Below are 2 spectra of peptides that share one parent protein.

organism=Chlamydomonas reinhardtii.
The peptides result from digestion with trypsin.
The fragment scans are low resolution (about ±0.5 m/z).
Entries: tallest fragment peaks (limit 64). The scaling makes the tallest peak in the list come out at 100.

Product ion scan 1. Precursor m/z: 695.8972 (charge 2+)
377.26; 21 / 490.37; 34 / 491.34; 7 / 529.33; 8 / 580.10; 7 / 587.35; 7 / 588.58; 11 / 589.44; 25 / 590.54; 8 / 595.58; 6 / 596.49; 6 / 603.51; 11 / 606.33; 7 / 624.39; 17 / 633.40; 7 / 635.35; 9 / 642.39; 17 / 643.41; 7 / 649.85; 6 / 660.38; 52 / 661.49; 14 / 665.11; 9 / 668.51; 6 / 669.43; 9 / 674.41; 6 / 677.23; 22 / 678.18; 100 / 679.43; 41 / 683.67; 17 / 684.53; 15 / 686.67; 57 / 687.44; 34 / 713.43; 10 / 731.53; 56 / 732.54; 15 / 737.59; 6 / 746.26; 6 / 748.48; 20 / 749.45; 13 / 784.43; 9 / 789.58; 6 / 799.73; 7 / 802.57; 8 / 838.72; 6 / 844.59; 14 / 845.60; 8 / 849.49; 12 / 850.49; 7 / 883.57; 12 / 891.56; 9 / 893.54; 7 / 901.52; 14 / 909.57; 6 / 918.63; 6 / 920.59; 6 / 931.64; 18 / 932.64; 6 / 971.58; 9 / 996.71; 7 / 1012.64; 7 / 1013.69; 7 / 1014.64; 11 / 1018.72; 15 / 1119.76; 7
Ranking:
* LSATSSIAAVLTTR, probability 0.99
Fragment ions:
mz,ion
377.26,y3
490.37,y4
491.34,y4 M+1
529.33,b6-18
589.44,y5
590.54,y5 M+1
642.39,b7-18
660.38,b7 or y6
686.67,parent-18^2+
713.43,b8-18
731.53,y7
732.54,y7 M+1
784.43,b9-18
802.57,b9
844.59,y8
845.60,y8 M+1
883.57,b10-18
901.52,b10
931.64,y9
932.64,y9 M+1
996.71,b11-18
1014.64,b11
1018.72,y10
1119.76,y11

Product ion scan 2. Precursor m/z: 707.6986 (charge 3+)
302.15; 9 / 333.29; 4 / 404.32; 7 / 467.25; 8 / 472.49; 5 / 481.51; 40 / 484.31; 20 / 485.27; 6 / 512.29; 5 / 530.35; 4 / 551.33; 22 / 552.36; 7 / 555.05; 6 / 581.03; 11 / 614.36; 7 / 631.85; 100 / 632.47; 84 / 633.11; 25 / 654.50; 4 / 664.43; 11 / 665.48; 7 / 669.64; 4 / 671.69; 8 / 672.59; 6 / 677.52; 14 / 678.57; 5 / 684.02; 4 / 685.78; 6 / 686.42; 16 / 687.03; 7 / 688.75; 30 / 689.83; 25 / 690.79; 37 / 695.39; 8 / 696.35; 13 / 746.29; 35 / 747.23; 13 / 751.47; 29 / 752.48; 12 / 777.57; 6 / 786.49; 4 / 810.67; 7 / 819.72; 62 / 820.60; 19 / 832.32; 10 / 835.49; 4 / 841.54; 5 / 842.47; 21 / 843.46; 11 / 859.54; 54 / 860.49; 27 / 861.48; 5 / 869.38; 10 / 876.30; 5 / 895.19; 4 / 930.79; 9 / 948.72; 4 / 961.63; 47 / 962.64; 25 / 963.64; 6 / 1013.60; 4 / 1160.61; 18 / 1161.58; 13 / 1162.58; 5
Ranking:
* AANQVFDLPGM(ox)PLSLFAASR, probability 0.99
Fragment ions:
mz,ion
333.29,y3
404.32,y4
467.25,b5-17
481.51,y9^2+
484.31,b5
485.27,b5 M+1
551.33,y5
552.36,y5 M+1
555.05,y10^2+
581.03,b11^2+
614.36,b6-17
631.85,y12^2+
664.43,y6
688.75,y13^2+
746.29,y14^2+ or b7
751.47,y7
752.48,y7 M+1
819.72,y15^2+
841.54,b8-18
842.47,b8-17
843.46,b8-17 M+1
859.54,b16^2+ or b8
869.38,y16^2+
895.19,b17^2+
930.79,b18^2+
961.63,y9
962.64,y9 M+1
1013.60,b10
1160.61,b11
1161.58,b11 M+1

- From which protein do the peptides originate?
  Flagellar associated protein (CHLRE_12g487700v5, A0A2K3D2B3).

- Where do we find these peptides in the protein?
  AANQVFDLPGMPLSLFAASR (151-170), LSATSSIAAVLTTR (484-497).

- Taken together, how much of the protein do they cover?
  Coverage by residue: 34 of 741 (5%).